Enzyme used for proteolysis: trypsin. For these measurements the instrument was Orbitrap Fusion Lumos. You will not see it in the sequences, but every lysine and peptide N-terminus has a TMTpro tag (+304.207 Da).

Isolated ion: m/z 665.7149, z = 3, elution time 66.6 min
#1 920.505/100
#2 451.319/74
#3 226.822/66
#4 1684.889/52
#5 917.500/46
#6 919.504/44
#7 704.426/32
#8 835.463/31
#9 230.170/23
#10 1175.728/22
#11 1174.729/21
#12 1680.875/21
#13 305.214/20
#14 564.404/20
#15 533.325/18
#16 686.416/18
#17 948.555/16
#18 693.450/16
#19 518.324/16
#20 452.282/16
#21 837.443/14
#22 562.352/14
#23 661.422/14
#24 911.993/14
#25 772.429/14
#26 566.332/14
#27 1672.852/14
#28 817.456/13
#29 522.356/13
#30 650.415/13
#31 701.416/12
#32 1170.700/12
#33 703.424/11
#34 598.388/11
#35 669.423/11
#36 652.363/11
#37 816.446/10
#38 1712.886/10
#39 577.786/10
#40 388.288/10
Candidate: FAENAYFIKQR - probable, 90%
Formula: C81[13C]14H145N19[15N]4O23
Error: -0.3 ppm
Backbone bonds with an ion: 3 of 10
Measured neutral mass: 1994.123 Da
Order not fixed by the main ion series: A2-E3, N4-A5, Y6-R11
What each peak is:
m/z 305.214: whole tag
m/z 452.282: b1+
m/z 837.443: b5+
m/z 772.429: y10++
m/z 652.363: b3+